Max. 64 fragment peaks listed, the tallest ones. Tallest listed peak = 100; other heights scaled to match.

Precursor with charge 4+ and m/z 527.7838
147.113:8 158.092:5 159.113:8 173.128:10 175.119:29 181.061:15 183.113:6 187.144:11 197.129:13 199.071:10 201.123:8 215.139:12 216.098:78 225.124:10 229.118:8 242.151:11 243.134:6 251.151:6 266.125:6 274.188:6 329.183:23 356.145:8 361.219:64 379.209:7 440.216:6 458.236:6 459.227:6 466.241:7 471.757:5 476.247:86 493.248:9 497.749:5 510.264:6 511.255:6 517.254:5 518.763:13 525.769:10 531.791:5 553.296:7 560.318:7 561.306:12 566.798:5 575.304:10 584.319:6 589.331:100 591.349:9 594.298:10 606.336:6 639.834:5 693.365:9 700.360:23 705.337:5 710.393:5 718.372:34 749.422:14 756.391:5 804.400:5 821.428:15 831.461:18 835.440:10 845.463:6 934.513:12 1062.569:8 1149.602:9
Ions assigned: y1 at 175.119; y2 at 274.188; y3 at 361.219; y4 at 476.247; y5 at 589.331; y6 at 718.372; y7 at 831.461; b2 at 216.098; b3 at 329.183; b9++ at 525.769; b10 at 1149.602; b10++ at 575.304; y1-NH3 at 158.092; y4-H2O at 458.236; y6-H2O at 700.360; b2-NH3 at 199.071; b4-NH3 at 440.216; b9-NH3++ at 517.254; int(LD-CO) at 201.123; int(LE-CO) at 215.139; int(LE-H2O) at 225.124; int(LD) at 229.118; int(QL) at 242.151; int(LE) at 243.134; int(LH) at 251.151; int(HQ) at 266.125; int(QLH) at 379.209; int(SQLH) at 466.241; int(HQVQ) at 493.248
Top candidate: SQLQSQLHQVQLELDSVR
Match confidence: 0.99
Mods: none
Elemental formula: C89H150N28O31
Monoisotopic mass: 2107.1022 Da
Error: +1.9 ppm
Cleavages seen: 11 of 17
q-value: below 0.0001
Residues the ladder does not order: S1-Q2, Q4-Q9

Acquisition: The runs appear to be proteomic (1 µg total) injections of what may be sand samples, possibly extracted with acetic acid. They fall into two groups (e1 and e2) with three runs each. Enzymatic digestion was performed using trypsin. Fragmentation by HCD.